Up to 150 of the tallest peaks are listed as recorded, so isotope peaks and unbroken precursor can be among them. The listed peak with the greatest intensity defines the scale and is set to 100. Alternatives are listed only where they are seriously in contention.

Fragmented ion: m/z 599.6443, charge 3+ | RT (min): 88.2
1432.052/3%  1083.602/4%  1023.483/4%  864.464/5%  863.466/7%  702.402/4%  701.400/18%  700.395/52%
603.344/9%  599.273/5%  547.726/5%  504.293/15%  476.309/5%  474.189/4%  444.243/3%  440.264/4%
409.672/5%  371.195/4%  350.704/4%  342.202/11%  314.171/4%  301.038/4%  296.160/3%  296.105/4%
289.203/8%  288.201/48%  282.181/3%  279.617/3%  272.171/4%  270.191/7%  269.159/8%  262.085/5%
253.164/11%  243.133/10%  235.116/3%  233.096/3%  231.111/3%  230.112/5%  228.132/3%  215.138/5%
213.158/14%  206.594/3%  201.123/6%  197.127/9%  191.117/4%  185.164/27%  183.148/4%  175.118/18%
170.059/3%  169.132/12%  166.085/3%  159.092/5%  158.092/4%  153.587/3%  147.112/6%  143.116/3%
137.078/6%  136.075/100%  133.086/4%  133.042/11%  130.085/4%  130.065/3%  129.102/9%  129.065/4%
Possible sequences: {"VIEIAFTC(cam)YPVTDLR": "99%"}
Mods: carbamidomethylation on C8 | Formula: C82H129N19O24S | Theoretical neutral mass: 1795.9179 Da | Precursor mass error: -3.8 ppm | Matched intensity: 71% | Bonds covered: 8 of 14 | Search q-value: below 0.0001 | From protein: Putative Lactoylglutathione lyase (NITMOv2_0453, A0A0K2G7P0) | Neutral mass: 1795.911 Da
Interpreted peaks: immonium C(cam) (133.042) | immonium Y (136.075) | immonium Y M+1 (137.078) | y1-NH3 (158.092) | int(PV-CO) (169.132) | y1 (175.118) | a2 (185.164) | int(PV) (197.127) | int(VT) (201.123) | b2 (213.158) | int(IE-CO) (215.138) | int(IE) (243.133) | int(TC(cam)) (262.085) | y2-H2O (270.191) | y2 (288.201) | y2 M+1 (289.203) | int(EIA-H2O) (296.160) | int(EIA) (314.171) | b3 (342.202) | y6²⁺ (350.704) | y5 (603.344) | y6 (700.395) | y6 M+1 (701.400) | y6 M+2 (702.402) | y7 (863.466) | y7 M+1 (864.464) | y8 (1023.483)

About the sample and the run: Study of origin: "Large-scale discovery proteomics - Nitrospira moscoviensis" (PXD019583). The sample was sourced from Nitrospira moscoviensis. Experimental condition: run type: fraction series; strain: M-1; genome: NZ_CP011801.1; material: cells; medium: NOB mineral salts medium with nitrite; setting: membrane bioreactor, steady state; extract: soluble protein fraction, high pH reversed-phase fractionated; fraction: high pH fraction 6. Peptides were generated by digestion with trypsin. Source instrument: Q Exactive.